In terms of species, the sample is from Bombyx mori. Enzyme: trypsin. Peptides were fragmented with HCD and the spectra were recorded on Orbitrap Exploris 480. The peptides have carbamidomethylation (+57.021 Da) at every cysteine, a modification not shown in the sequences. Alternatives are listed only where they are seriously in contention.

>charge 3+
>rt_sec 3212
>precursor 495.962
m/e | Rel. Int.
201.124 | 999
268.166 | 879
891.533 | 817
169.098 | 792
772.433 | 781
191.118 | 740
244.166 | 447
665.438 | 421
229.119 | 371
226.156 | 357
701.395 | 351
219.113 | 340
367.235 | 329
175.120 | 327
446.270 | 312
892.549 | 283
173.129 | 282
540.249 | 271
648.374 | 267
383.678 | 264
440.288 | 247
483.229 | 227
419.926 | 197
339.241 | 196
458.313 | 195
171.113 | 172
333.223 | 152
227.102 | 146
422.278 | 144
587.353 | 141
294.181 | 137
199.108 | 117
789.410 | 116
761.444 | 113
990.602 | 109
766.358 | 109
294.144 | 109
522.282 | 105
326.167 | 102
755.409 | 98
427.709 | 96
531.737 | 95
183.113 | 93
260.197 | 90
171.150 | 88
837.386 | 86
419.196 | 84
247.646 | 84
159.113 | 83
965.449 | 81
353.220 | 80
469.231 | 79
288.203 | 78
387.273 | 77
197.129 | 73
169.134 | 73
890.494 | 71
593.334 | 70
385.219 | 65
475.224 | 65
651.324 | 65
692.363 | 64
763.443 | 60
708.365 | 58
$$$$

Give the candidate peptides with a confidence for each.
VEPAVVPEPKPVPK
Est. probability: 99%

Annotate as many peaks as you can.
201.124 = a2, 226.156 = y2-18, 229.119 = b2, 244.166 = y2, 268.166 = internal PAV, 333.223 = y6(2+), 367.235 = internal PAVV, 419.926 = y12(3+), 422.278 = y4-18, 440.288 = y4, 446.270 = y8(2+), 593.334 = internal PAVVPE, 648.374 = internal PEPKPV, 665.438 = y6, 891.533 = y8, 990.602 = y9
Probable co-eluting peptide: DLRHEDAQNLFK (3+, m/z 495.92): 294.181 = y2, 385.219 = b3, 522.282 = b4, 651.324 = b5, 837.386 = b7, 965.449 = b8